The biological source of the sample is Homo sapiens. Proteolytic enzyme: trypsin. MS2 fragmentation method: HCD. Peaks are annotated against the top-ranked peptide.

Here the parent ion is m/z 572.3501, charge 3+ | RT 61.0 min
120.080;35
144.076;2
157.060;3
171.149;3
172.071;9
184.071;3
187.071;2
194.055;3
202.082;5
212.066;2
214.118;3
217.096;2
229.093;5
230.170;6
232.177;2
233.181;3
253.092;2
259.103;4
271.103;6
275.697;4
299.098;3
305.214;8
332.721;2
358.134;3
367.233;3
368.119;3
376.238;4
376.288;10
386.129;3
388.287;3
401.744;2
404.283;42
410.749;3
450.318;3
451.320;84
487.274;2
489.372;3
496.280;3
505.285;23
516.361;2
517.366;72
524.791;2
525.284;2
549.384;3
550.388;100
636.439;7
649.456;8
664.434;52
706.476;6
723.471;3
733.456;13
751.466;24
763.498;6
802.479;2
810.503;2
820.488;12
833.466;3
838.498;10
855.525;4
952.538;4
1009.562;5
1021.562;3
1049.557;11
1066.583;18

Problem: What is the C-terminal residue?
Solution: That is lysine (K).

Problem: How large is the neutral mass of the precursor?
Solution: Computed: 1714.028 Da. Method: (m/z − 1.00728) × 3.

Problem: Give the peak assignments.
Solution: 451.32 [y1]; 550.39 [y2]; 275.70 [y2^2]; 649.46 [y3]; 706.48 [y4]; 763.50 [y5]; 404.28 [b1]; 517.37 [b2]; 664.43 [b3]; 751.47 [b4]; 838.50 [b5]; 952.54 [b6]; 1009.56 [b7]; 1066.58 [b8]; 733.46 [b4-18]; 820.49 [b5-18]; 1049.56 [b8-17]; 376.29 [a1]; 489.37 [a2]; 636.44 [a3]; 723.47 [a4]; 810.50 [a5]; 144.08 [internal-NG-28]; 172.07 [internal-NG]; 184.07 [internal-SN-18]; 202.08 [internal-SN]; 214.12 [internal-GGV]; 229.09 [internal-NGG]; 259.10 [internal-SNG]; 120.08 [Imm-F]; 305.21 [intact tag]

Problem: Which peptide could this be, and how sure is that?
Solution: [+304.2071]-VLFSSNGGVVK[+304.2071]
ID confidence: 99%